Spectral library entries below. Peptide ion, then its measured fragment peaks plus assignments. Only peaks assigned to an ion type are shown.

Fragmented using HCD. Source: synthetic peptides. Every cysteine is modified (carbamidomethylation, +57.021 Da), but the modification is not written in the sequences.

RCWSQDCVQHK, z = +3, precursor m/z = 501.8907
110.071, 295 "H immonium"
129.102, 166 "y1-H2O"
130.086, 162 "y1-NH3"
133.043, 280 "C(cam) immonium"
147.113, 272 "y1"
159.091, 144 "W immonium"
216.098, 100 "int. SQ"
252.111, 102 "b3²⁺"
266.125, 116 "int. QH"
266.161, 312 "y2-H2O"
284.171, 698 "y2"
295.629, 122 "b4²⁺"
317.139, 425 "b2"
331.125, 96 "int. SQD"
336.168, 378 "y5²⁺"
365.194, 91 "int. VQH"
393.681, 138 "y6²⁺"
394.222, 337 "y3-H2O"
395.203, 391 "y3-NH3"
412.231, 313 "y3"
449.198, 194 "y7-NH3²⁺"
475.223, 370 "a3"
495.886, 108 "precursor-H2O³⁺"
496.216, 518 "precursor-NH3³⁺"
511.298, 560 "y4"
562.252, 175 "a4"
572.239, 516 "b4-H2O"
590.250, 999 "b4"
654.306, 118 "y5-NH3"
671.330, 754 "y5"
690.317, 100 "a5"
718.309, 397 "b5"
768.341, 124 "y6-H2O"
769.326, 105 "y6-NH3"
786.355, 993 "y6"
816.308, 239 "b6-NH3"
833.335, 601 "b6"
897.389, 320 "y7-NH3"
976.342, 107 "b7-NH3"
993.370, 146 "b7"
Probability correct: 0.99

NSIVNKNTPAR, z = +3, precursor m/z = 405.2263
169.097, 46 "int. PA"
172.108, 120 "y3²⁺"
173.129, 254 "int. SI-CO"
174.087, 311 "a2"
175.119, 325 "y1"
183.113, 90 "int. SI-H2O"
184.072, 82 "b2-H2O"
185.056, 52 "b2-NH3"
185.165, 157 "int. IV-CO"
201.124, 126 "int. SI"
202.082, 228 "b2"
213.160, 59 "int. IV"
214.118, 96 "y4-NH3²⁺"
243.145, 156 "int. NK"
246.156, 91 "y2"
270.145, 79 "int. TPA"
297.156, 105 "b3-H2O"
315.167, 102 "b3"
326.182, 110 "y3-NH3"
334.698, 45 "y6-H2O²⁺"
335.189, 60 "y6-NH3²⁺"
343.209, 999 "y3"
343.701, 197 "y6²⁺"
391.717, 78 "y7-H2O²⁺"
392.210, 204 "y7-NH3²⁺"
400.723, 361 "y7²⁺"
441.254, 115 "y8-H2O²⁺"
441.745, 266 "y8-NH3²⁺"
444.257, 431 "y4"
450.257, 396 "y8²⁺"
456.254, 61 "int. VNKN"
506.798, 123 "y9²⁺"
540.289, 174 "y5-H2O"
541.276, 145 "y5-NH3"
550.315, 89 "y10²⁺"
558.300, 758 "y5"
669.367, 48 "y6-NH3"
686.395, 276 "y6"
783.412, 92 "y7-NH3"
800.437, 381 "y7"
899.506, 122 "y8"
Probability correct: 0.99

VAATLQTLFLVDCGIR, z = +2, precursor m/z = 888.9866
171.112, 110 "b2"
175.119, 58 "y1"
215.138, 125 "int. TL"
242.149, 223 "b3"
325.186, 165 "b4-H2O"
343.197, 302 "b4"
438.273, 224 "b5-H2O"
456.282, 138 "b5"
505.255, 167 "y4"
620.279, 353 "y5"
719.349, 406 "y6"
832.436, 473 "y7"
880.471, 133 "precursor-NH3²⁺"
979.501, 999 "y8"
1092.575, 417 "y9"
1193.629, 711 "y10"
1304.655, 176 "y11-NH3"
1321.699, 439 "y11"
1434.752, 142 "y12"
Probability correct: 0.99

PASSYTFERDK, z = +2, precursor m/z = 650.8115
120.080, 88 "F immonium"
129.102, 505 "y1-H2O"
130.085, 75 "y1-NH3"
136.076, 280 "Y immonium"
141.102, 999 "a2"
147.112, 127 "y1"
169.097, 717 "b2"
228.134, 60 "a3"
238.119, 109 "b3-H2O"
256.128, 228 "b3"
325.149, 96 "b4-H2O"
343.160, 52 "b4"
401.215, 58 "y3-NH3"
418.240, 162 "y3"
530.261, 52 "y4-NH3"
547.281, 82 "y4"
677.329, 77 "y5-NH3"
694.357, 228 "y5"
778.378, 73 "y6-NH3"
795.399, 509 "y6"
941.437, 93 "y7-NH3"
958.457, 306 "y7"
1045.499, 322 "y8"
1114.516, 97 "y9-H2O"
1115.498, 93 "y9-NH3"
1132.526, 799 "y9"
1185.553, 92 "y10-H2O"
1203.564, 637 "y10"
Probability correct: 0.99

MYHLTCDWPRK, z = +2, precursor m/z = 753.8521
110.072, 97 "H immonium"
223.155, 49 "int. HL-CO"
251.150, 145 "int. HL"
267.115, 131 "a2"
295.111, 31 "b2"
301.130, 41 "int. YH"
400.266, 160 "y3"
414.156, 48 "b3-H2O"
432.170, 640 "b3"
517.260, 52 "a4"
545.255, 193 "b4"
586.346, 473 "y4"
597.792, 79 "y9-H2O²⁺"
606.801, 999 "y9²⁺"
646.305, 79 "b5"
679.824, 25 "y10-NH3²⁺"
680.800, 69 "b10²⁺"
688.333, 192 "y10²⁺"
701.376, 69 "y5"
744.847, 290 "precursor-H2O²⁺"
861.399, 130 "y6"
921.357, 258 "b7"
962.451, 586 "y7"
1058.516, 36 "y8-NH3"
1075.536, 454 "y8"
1107.441, 61 "b8"
1212.586, 99 "y9"
Probability correct: 0.99